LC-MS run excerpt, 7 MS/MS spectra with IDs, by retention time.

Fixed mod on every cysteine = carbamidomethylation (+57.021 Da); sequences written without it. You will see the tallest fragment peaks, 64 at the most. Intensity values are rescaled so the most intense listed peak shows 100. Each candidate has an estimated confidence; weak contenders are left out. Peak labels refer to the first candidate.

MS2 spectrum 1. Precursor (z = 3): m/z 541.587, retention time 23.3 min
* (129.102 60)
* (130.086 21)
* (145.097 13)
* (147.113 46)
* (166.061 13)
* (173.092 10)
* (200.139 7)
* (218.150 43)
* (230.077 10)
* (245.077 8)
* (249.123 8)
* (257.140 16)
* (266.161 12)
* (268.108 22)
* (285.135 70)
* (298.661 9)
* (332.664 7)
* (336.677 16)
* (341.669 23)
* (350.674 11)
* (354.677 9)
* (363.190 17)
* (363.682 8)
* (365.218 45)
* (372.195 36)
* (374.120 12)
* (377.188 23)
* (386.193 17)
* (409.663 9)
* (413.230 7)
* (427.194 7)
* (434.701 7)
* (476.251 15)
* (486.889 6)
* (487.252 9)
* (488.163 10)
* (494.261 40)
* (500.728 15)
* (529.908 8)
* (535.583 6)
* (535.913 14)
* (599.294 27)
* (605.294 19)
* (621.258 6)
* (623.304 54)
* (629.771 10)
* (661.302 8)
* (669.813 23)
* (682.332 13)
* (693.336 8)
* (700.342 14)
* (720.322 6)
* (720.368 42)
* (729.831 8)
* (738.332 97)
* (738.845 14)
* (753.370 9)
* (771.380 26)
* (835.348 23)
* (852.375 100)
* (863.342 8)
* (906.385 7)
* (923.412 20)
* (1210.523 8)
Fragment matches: {"147.113": "y1", "218.150": "y2", "365.218": "y3", "494.261": "y4", "623.304": "y5", "738.332": "y6", "852.375": "y7", "923.412": "y8", "1210.523": "y11", "669.813": "y12^2+", "285.135": "b2", "413.230": "b3", "599.294": "b5", "700.342": "b6", "350.674": "b6^2+", "771.380": "b7", "386.193": "b7^2+", "500.728": "b9^2+", "629.771": "b11^2+", "129.102": "y1-H2O", "130.086": "y1-NH3", "200.139": "y2-H2O", "476.251": "y4-H2O", "605.294": "y5-H2O", "720.322": "y6-H2O", "835.348": "y7-NH3", "906.385": "y8-NH3", "661.302": "y12-NH3^2+", "682.332": "b6-H2O", "341.669": "b6-H2O^2+", "753.370": "b7-H2O", "377.188": "b7-H2O^2+", "434.701": "b8-NH3^2+", "621.258": "b11-NH3^2+", "257.140": "a2", "535.583": "parent-H2O^3+", "535.913": "parent-NH3^3+", "145.097": "int TA-CO", "173.092": "int TA", "230.077": "int ND", "245.077": "int DE", "266.161": "int HK", "374.120": "int DEE", "488.163": "int NDEE"}
First choice: FHKGETANDEEFAK
Certainty: 0.99
Modifications: none; Elemental formula: C71H103N19O25; Protein's organism: Sulfurospirillum multivorans

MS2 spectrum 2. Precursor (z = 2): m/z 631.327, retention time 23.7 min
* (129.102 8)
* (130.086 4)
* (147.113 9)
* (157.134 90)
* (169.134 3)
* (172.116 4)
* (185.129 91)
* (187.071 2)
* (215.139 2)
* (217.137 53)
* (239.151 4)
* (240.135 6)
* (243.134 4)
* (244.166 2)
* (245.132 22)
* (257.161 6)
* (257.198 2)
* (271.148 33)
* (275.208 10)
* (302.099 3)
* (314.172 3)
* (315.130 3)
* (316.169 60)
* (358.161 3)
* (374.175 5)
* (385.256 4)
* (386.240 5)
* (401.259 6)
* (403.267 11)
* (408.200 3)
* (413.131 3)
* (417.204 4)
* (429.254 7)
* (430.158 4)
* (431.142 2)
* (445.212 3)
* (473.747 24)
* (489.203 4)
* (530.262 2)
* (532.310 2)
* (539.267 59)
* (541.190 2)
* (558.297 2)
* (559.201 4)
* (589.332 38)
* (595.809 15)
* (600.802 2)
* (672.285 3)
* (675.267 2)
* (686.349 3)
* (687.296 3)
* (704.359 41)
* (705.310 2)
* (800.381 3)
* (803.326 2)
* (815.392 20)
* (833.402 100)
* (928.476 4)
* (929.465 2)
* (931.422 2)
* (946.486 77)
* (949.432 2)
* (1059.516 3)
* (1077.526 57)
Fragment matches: {"147.113": "y1", "275.208": "y2", "403.267": "y3", "532.310": "y4", "589.332": "y5", "704.359": "y6", "833.402": "y7", "417.204": "y7^2+", "946.486": "y8", "473.747": "y8^2+", "1077.526": "y9", "539.267": "y9^2+", "595.809": "y10^2+", "185.129": "b2", "316.169": "b3", "429.254": "b4", "558.297": "b5", "129.102": "y1-H2O", "130.086": "y1-NH3", "257.198": "y2-H2O", "385.256": "y3-H2O", "386.240": "y3-NH3", "686.349": "y6-H2O", "815.392": "y7-H2O", "408.200": "y7-H2O^2+", "928.476": "y8-H2O", "929.465": "y8-NH3", "1059.516": "y9-H2O", "530.262": "y9-H2O^2+", "157.134": "a2", "401.259": "a4", "187.071": "int GE", "215.139": "int IE-CO", "217.137": "int LM-CO", "243.134": "int IE", "245.132": "int LM", "257.161": "int QK", "302.099": "int EDG", "315.130": "int GEQ", "358.161": "int IED", "374.175": "int MIE", "430.158": "int DGEQ", "431.142": "int EDGE", "489.203": "int MIED"}
First choice: ALMIEDGEQKK
Certainty: 0.99
Modifications: none; Elemental formula: C53H92N14O19S; Protein's organism: Sulfurospirillum multivorans

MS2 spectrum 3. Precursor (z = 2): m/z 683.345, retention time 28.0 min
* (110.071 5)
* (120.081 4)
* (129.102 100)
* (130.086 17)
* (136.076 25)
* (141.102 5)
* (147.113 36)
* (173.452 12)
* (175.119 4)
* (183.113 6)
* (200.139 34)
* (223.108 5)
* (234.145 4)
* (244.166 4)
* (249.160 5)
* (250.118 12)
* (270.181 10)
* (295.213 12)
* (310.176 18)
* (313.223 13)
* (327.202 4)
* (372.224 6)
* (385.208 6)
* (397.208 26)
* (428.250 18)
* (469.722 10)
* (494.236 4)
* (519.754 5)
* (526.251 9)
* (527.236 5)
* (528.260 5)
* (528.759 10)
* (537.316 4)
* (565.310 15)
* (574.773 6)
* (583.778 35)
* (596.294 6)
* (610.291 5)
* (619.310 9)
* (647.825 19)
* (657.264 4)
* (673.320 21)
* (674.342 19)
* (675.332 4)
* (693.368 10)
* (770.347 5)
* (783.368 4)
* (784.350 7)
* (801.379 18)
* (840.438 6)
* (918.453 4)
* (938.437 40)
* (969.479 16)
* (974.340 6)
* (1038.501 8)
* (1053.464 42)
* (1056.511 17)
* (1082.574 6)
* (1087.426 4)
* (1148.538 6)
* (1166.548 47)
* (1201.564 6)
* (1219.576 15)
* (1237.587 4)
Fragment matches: {"147.113": "y1", "310.176": "y2", "397.208": "y3", "526.251": "y4", "673.320": "y5", "801.379": "y6", "938.437": "y7", "469.722": "y7^2+", "1053.464": "y8", "527.236": "y8^2+", "1166.548": "y9", "583.778": "y9^2+", "647.825": "y10^2+", "200.139": "b2", "313.223": "b3", "428.250": "b4", "565.310": "b5", "693.368": "b6", "840.438": "b7", "969.479": "b8", "1056.511": "b9", "528.759": "b9^2+", "1219.576": "b10", "610.291": "b10^2+", "129.102": "y1-H2O", "130.086": "y1-NH3", "783.368": "y6-H2O", "784.350": "y6-NH3", "1148.538": "y9-H2O", "574.773": "y9-H2O^2+", "183.113": "b2-NH3", "295.213": "b3-H2O", "1038.501": "b9-H2O", "519.754": "b9-H2O^2+", "1201.564": "b10-H2O", "537.316": "a5", "674.342": "parent-H2O^2+", "494.236": "int LDHQ", "110.071": "imm(H)", "120.081": "imm(F)", "136.076": "imm(Y)"}
First choice: AKLDHQFESYK
Certainty: 0.99
Modifications: none; Elemental formula: C62H92N16O19; Protein's organism: Sulfurospirillum multivorans

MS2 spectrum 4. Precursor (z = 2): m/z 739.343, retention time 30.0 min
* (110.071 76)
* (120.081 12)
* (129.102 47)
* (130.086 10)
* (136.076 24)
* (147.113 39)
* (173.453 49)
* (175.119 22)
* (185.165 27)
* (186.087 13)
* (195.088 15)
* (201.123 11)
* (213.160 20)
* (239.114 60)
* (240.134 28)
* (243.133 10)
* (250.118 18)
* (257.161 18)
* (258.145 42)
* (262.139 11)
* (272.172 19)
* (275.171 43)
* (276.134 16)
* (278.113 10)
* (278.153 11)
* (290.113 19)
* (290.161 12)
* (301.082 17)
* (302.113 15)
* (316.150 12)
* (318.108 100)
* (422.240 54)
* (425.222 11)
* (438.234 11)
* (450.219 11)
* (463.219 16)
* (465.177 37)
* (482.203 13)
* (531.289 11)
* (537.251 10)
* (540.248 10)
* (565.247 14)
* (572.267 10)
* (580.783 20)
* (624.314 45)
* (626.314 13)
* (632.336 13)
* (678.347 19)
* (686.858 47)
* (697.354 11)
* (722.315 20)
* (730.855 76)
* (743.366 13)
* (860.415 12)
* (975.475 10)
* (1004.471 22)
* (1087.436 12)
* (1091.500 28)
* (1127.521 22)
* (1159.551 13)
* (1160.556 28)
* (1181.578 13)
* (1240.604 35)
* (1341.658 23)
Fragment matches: {"147.113": "y1", "626.314": "y5", "697.354": "y6", "860.415": "y7", "1004.471": "y9", "1091.500": "y10", "258.145": "b3", "129.102": "y1-H2O", "130.086": "y1-NH3", "537.251": "y10-H2O^2+", "240.134": "b3-H2O", "136.076": "imm(Y)"}
First choice: GSLESGSYAYNTTK
Certainty: 0.99
Modifications: none; Elemental formula: C63H96N16O25; Protein's organism: Sulfurospirillum multivorans

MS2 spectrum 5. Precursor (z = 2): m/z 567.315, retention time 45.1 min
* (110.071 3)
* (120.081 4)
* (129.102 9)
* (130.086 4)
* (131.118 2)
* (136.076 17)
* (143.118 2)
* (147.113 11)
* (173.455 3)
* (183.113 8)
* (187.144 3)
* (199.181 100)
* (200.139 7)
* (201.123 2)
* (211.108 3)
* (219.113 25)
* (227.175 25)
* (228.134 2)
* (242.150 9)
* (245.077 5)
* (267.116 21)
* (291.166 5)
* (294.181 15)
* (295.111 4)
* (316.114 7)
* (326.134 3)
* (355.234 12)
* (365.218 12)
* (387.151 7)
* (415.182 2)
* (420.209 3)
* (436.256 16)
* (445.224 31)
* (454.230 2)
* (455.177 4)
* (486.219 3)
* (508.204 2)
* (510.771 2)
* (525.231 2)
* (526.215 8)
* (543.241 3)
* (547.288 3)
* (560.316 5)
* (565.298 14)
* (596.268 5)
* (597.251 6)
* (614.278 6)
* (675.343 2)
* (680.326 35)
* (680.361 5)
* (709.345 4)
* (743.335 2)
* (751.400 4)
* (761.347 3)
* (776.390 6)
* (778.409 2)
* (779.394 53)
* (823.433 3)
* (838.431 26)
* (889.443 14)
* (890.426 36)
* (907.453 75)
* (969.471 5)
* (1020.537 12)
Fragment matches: {"147.113": "y1", "294.181": "y2", "365.218": "y3", "436.256": "y4", "565.298": "y5", "680.326": "y6", "779.394": "y7", "907.453": "y8", "454.230": "y8^2+", "1020.537": "y9", "510.771": "y9^2+", "227.175": "b2", "355.234": "b3", "129.102": "y1-H2O", "130.086": "y1-NH3", "547.288": "y5-H2O", "889.443": "y8-H2O", "890.426": "y8-NH3", "445.224": "y8-H2O^2+", "680.361": "b6-H2O", "751.400": "b7-H2O", "199.181": "a2", "200.139": "int QV-CO", "219.113": "int AF", "228.134": "int QV", "242.150": "int IQ", "245.077": "int DE", "316.114": "int DEA", "387.151": "int DEAA", "415.182": "int VDEA", "120.081": "imm(F)"}
First choice: IIQVDEAAFK
Certainty: 0.99
Modifications: none; Elemental formula: C52H84N12O16
Looks chimeric with: YMSALFEGSK, 2+, precursor 566.77. Ions: y3 291.166, b2 295.111, y4 420.209, y8 838.431, y9 969.471

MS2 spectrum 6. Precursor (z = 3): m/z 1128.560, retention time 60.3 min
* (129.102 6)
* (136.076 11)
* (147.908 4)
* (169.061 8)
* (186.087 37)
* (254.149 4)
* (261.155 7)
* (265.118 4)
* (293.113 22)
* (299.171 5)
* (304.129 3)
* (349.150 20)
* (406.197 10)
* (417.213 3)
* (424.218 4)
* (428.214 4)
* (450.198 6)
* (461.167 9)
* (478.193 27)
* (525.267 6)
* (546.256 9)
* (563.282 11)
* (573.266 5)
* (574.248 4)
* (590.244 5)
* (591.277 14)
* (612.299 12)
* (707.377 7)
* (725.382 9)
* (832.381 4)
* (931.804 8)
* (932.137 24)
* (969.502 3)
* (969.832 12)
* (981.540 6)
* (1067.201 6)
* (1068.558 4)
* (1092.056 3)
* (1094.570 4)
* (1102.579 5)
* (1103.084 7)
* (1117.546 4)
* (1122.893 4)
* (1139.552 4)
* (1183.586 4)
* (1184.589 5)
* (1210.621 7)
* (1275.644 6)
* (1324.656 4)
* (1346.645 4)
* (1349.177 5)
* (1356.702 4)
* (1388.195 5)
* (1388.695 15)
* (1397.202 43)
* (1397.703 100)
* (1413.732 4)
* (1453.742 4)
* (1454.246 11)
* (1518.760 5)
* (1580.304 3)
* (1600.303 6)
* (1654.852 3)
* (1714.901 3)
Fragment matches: {"261.155": "y2", "424.218": "y3", "525.267": "y4", "612.299": "y5", "725.382": "y6", "1068.558": "y9", "1183.586": "y10", "1654.852": "y14", "1102.579": "y19^2+", "1210.621": "y21^2+", "1397.202": "y24^2+", "1453.742": "y25^2+", "186.087": "b2", "349.150": "b3", "478.193": "b4", "591.277": "b5", "129.102": "y1-H2O", "707.377": "y6-H2O", "1388.195": "y24-H2O^2+", "1388.695": "y24-NH3^2+", "169.061": "b2-NH3", "461.167": "b4-NH3", "573.266": "b5-H2O", "574.248": "b5-NH3", "450.198": "a4", "563.282": "a5", "1122.893": "parent-NH3^3+", "265.118": "int TY", "293.113": "int YE", "406.197": "int YEL", "590.244": "int PFETD", "136.076": "imm(Y)", "1103.084": "y19^2+ isotope", "1184.589": "y10 isotope", "1397.703": "y24^2+ isotope", "1454.246": "y25^2+ isotope"}
First choice: GQYELPFETDNKGHIIETKDETILSTYNK
Certainty: 0.99
Modifications: none; Elemental formula: C150H231N37O52; Protein's organism: Sulfurospirillum multivorans

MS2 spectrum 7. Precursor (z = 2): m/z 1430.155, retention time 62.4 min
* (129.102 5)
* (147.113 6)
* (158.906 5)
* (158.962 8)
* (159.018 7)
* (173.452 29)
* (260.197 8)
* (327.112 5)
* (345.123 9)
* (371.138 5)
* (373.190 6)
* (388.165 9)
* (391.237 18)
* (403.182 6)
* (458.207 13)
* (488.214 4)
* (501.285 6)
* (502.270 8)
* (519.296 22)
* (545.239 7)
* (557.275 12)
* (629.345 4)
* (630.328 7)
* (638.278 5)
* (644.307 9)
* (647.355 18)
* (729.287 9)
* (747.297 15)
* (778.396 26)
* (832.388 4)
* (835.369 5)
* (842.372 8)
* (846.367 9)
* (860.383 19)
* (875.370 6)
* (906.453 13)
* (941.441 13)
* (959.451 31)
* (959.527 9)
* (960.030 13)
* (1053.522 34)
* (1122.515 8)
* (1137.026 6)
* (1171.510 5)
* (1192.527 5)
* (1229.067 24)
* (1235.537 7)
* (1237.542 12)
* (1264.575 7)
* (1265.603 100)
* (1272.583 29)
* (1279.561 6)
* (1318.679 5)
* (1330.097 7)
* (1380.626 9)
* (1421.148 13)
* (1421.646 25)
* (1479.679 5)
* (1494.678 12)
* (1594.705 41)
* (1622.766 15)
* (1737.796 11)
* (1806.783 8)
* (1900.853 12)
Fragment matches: {"147.113": "y1", "260.197": "y2", "391.237": "y3", "519.296": "y4", "647.355": "y5", "778.396": "y6", "906.453": "y7", "1053.522": "y8", "1265.603": "y10", "1380.626": "y11", "1494.678": "y12", "1622.766": "y13", "1737.796": "y14", "1900.853": "y15", "1137.026": "y18^2+", "1229.067": "y20^2+", "1272.583": "y21^2+", "1330.097": "y22^2+", "403.182": "b4", "747.297": "b7", "860.383": "b8", "959.451": "b9", "1122.515": "b10", "1237.542": "b11", "1479.679": "b13", "1594.705": "b14", "1806.783": "b16", "129.102": "y1-H2O", "501.285": "y4-H2O", "502.270": "y4-NH3", "630.328": "y5-NH3", "729.287": "b7-H2O", "842.372": "b8-H2O", "941.441": "b9-H2O", "832.388": "a8", "1421.148": "parent-H2O^2+", "1421.646": "parent-NH3^2+", "327.112": "int PSC-H2O", "345.123": "int PSC", "373.190": "int CLV", "388.165": "int QMQ", "458.207": "int PSCL", "488.214": "int PDFQ", "557.275": "int PSCLV"}
First choice: LSDSPSCLVYDKNDPDFQMQQMLK
Certainty: 0.99
Modifications: only the fixed ones; Elemental formula: C122H191N31O42S3; Protein's organism: Sulfurospirillum multivorans

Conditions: The study's record names Sulfurospirillum multivorans and Sulfurospirillum cavolei NBRC 109482. Sample conditions: material: cells; extract: crude extract, short SDS gel cleanup. Enzyme: trypsin. Precursors were fragmented using HCD; instrument: Orbitrap Fusion.